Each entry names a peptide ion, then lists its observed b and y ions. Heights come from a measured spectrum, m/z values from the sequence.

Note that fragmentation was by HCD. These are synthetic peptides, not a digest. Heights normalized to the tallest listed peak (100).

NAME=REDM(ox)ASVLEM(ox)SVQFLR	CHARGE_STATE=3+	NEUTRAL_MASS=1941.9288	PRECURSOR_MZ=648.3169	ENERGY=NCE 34
* 175.119 <28%> <y1>
* 274.610 <6%> <b4++>
* 286.151 <1%> <b2>
* 288.203 <14%> <y2>
* 310.129 <4%> <b5++>
* 331.703 <1%> <y5++>
* 353.645 <14%> <b6++>
* 401.178 <12%> <b3>
* 403.179 <3%> <b7++>
* 435.271 <36%> <y3>
* 448.737 <3%> <y7++>
* 459.721 <4%> <b8++>
* 513.258 <1%> <y8++>
* 524.242 <4%> <b9++>
* 548.213 <14%> <b4>
* 563.330 <61%> <y4>
* 619.250 <18%> <b5>
* 662.398 <33%> <y5>
* 706.282 <42%> <b6>
* 749.430 <75%> <y6>
* 805.351 <100%> <b7>
* 828.374 <1%> <b14++>
* 896.466 <31%> <y7>
* 918.435 <37%> <b8>
* 1025.508 <28%> <y8>
* 1047.478 <28%> <b9>
* 1138.593 <12%> <y9>
* 1194.513 <2%> <b10>
* 1237.661 <1%> <y10>
* 1281.545 <2%> <b11>
* 1380.613 <1%> <b12>
END

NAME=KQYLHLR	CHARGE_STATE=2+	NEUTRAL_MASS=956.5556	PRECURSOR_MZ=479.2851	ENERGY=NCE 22
* 175.119 <11%> <y1>
* 257.161 <6%> <b2>
* 288.203 <5%> <y2>
* 415.238 <37%> <y6++>
* 425.262 <17%> <y3>
* 538.346 <17%> <y4>
* 701.409 <95%> <y5>
* 783.451 <5%> <b6>
* 829.468 <100%> <y6>
END

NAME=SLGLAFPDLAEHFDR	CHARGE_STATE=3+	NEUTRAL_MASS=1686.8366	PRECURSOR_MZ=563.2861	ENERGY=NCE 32
* 175.119 <21%> <y1>
* 201.123 <51%> <b2>
* 219.111 <4%> <y3++>
* 258.145 <30%> <b3>
* 290.146 <3%> <y2>
* 371.229 <4%> <b4>
* 437.214 <7%> <y3>
* 444.222 <9%> <y7++>
* 501.736 <5%> <y8++>
* 550.262 <100%> <y9++>
* 574.273 <16%> <y4>
* 623.796 <29%> <y10++>
* 659.315 <7%> <y11++>
* 703.316 <13%> <y5>
* 715.857 <2%> <y12++>
* 744.367 <5%> <y13++>
* 774.353 <19%> <y6>
* 887.437 <13%> <y7>
* 1002.464 <10%> <y8>
* 1099.517 <66%> <y9>
* 1246.585 <3%> <y10>
* 1317.622 <2%> <y11>
END

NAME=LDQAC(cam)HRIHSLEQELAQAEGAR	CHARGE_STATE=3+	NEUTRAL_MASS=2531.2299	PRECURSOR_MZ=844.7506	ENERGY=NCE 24
* 175.119 <18%> <y1>
* 303.178 <17%> <y3>
* 566.277 <51%> <b9++>
* 609.793 <25%> <b10++>
* 631.316 <24%> <y6>
* 666.336 <21%> <b11++>
* 702.353 <56%> <y7>
* 730.857 <69%> <b12++>
* 794.886 <62%> <b13++>
* 815.437 <27%> <y8>
* 859.407 <76%> <b14++>
* 915.949 <100%> <b15++>
* 951.468 <63%> <b16++>
* 994.489 <24%> <b8>
* 1015.497 <44%> <b17++>
* 1053.019 <17%> <y18++>
* 1115.537 <30%> <b19++>
END

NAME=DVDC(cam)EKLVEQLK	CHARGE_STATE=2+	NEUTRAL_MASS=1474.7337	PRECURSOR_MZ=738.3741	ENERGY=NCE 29
* 147.113 <53%> <y1>
* 215.103 <28%> <b2>
* 260.197 <40%> <y2>
* 330.130 <17%> <b3>
* 388.255 <23%> <y3>
* 490.160 <9%> <b4>
* 517.298 <36%> <y4>
* 544.750 <7%> <b9++>
* 573.813 <67%> <y9++>
* 608.779 <6%> <b10++>
* 616.366 <32%> <y5>
* 619.203 <15%> <b5>
* 631.326 <100%> <y10++>
* 665.321 <4%> <b11++>
* 680.861 <46%> <y11++>
* 729.451 <30%> <y6>
* 747.298 <8%> <b6>
* 857.545 <29%> <y7>
* 860.382 <25%> <b7>
* 959.450 <26%> <b8>
* 986.588 <19%> <y8>
* 1088.493 <18%> <b9>
* 1146.619 <13%> <y9>
* 1216.551 <17%> <b10>
* 1261.646 <16%> <y10>
* 1329.635 <8%> <b11>
END

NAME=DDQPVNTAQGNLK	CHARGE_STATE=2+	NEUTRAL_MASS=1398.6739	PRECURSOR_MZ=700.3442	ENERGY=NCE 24
* 147.113 <3%> <y1>
* 231.061 <19%> <b2>
* 260.197 <3%> <y2>
* 359.120 <36%> <b3>
* 374.240 <2%> <y3>
* 423.227 <1%> <y8++>
* 431.261 <11%> <y4>
* 456.173 <8%> <b4>
* 472.762 <1%> <y9++>
* 521.288 <68%> <y10++>
* 555.241 <7%> <b5>
* 559.320 <9%> <y5>
* 585.317 <10%> <y11++>
* 630.357 <13%> <y6>
* 642.831 <1%> <y12++>
* 669.284 <2%> <b6>
* 731.405 <14%> <y7>
* 770.332 <3%> <b7>
* 841.369 <1%> <b8>
* 845.448 <32%> <y8>
* 944.516 <8%> <y9>
* 969.427 <1%> <b9>
* 1026.449 <1%> <b10>
* 1041.569 <100%> <y10>
* 1140.492 <1%> <b11>
* 1169.627 <1%> <y11>
* 1253.576 <1%> <b12>
END

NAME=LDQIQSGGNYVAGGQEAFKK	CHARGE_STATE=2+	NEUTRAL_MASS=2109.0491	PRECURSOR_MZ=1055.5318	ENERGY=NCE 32
* 147.113 <4%> <y1>
* 229.118 <10%> <b2>
* 275.208 <12%> <y2>
* 357.177 <100%> <b3>
* 422.276 <9%> <y3>
* 470.261 <22%> <b4>
* 493.313 <13%> <y4>
* 598.320 <7%> <b5>
* 599.317 <3%> <y11++>
* 622.356 <7%> <y5>
* 685.352 <5%> <b6>
* 750.414 <4%> <y6>
* 756.876 <3%> <y15++>
* 799.394 <1%> <b8>
* 807.436 <8%> <y7>
* 820.905 <5%> <y16++>
* 864.457 <34%> <y8>
* 877.447 <6%> <y17++>
* 913.437 <1%> <b9>
* 935.495 <45%> <y9>
* 941.476 <7%> <y18++>
* 998.990 <4%> <y19++>
* 1034.563 <19%> <y10>
* 1076.501 <7%> <b10>
* 1175.569 <2%> <b11>
* 1197.626 <10%> <y11>
* 1311.669 <5%> <y12>
* 1368.691 <11%> <y13>
* 1425.712 <19%> <y14>
* 1512.744 <23%> <y15>
* 1640.803 <8%> <y16>
END

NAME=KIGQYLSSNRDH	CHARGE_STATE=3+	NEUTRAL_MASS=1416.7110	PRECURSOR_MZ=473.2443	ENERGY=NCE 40
* 156.077 <100%> <y1>
* 242.186 <3%> <b2>
* 271.104 <6%> <y2>
* 299.208 <5%> <b3>
* 358.160 <4%> <y6++>
* 427.205 <5%> <y3>
* 427.266 <5%> <b4>
* 541.248 <6%> <y4>
* 590.330 <10%> <b5>
* 628.280 <22%> <y5>
* 715.312 <62%> <y6>
* 828.396 <21%> <y7>
* 991.459 <11%> <y8>
END

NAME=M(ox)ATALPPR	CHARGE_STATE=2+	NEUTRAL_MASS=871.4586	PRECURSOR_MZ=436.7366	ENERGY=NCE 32
* 175.119 <27%> <y1>
* 219.080 <48%> <b2>
* 272.172 <10%> <y2>
* 320.127 <12%> <b3>
* 369.224 <100%> <y3>
* 482.309 <36%> <y4>
* 553.346 <63%> <y5>
* 654.393 <70%> <y6>
* 725.430 <18%> <y7>
END

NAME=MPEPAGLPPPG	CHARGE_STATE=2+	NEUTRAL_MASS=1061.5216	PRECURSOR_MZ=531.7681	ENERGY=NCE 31
* 173.092 <29%> <y2>
* 229.101 <3%> <b2>
* 270.145 <62%> <y3>
* 358.143 <7%> <b3>
* 367.198 <69%> <y4>
* 455.196 <4%> <b4>
* 537.303 <2%> <y6>
* 583.254 <12%> <b6>
* 696.339 <100%> <b7>
* 793.391 <6%> <b8>
* 890.444 <5%> <b9>
END